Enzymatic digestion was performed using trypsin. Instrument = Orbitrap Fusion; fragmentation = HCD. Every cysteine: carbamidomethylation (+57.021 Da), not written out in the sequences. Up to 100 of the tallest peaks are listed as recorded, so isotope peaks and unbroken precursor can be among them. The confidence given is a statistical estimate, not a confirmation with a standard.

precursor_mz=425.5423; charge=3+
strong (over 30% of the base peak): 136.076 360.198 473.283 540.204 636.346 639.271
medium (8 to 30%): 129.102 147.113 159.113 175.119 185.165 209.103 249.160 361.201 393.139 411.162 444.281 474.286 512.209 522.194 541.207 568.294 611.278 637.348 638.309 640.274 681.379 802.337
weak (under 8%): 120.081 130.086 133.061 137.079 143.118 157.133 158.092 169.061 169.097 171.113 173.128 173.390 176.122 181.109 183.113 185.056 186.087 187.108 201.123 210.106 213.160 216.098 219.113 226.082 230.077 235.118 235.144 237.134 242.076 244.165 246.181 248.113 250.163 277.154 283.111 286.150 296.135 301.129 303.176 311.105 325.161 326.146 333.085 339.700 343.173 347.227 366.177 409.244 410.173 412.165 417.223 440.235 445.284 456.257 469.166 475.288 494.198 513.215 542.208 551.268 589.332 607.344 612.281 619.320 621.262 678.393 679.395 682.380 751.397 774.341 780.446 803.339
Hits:
1. HASDEVYLGQR (confidence 98%)
Molecular formula: C54H83N17O19; Intensity explained: 70%; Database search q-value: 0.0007; Precursor neutral mass: 1273.605 Da; Order not shown by the fragments: H1-A2
Fragment annotation:
136.076	imm Y
137.079	imm Y 13C
143.118	internal LG-28
158.092	y1-17
171.113	internal LG
175.119	y1
176.122	y1 13C
181.109	a2
186.087	internal GQ
209.103	b2
210.106	b2 13C
249.160	internal YL-28
250.163	internal YL-28 13C
277.154	internal YL
286.150	y2-17
296.135	b3
303.176	y2
343.173	y3-17
360.198	y3
361.201	y3 13C
411.162	b4
412.165	b4 13C
456.257	y4-17
473.283	y4
474.286	y4 13C
475.288	y4 13C2
512.209	a5
513.215	a5 13C
522.194	b5-18
540.204	b5
541.207	b5 13C
542.208	b5 13C2
611.278	a6
612.281	a6 13C
619.320	y5-17
621.262	b6-18
636.346	y5
637.348	y5 13C
639.271	b6
640.274	b6 13C
774.341	a7
802.337	b7
803.339	b7 13C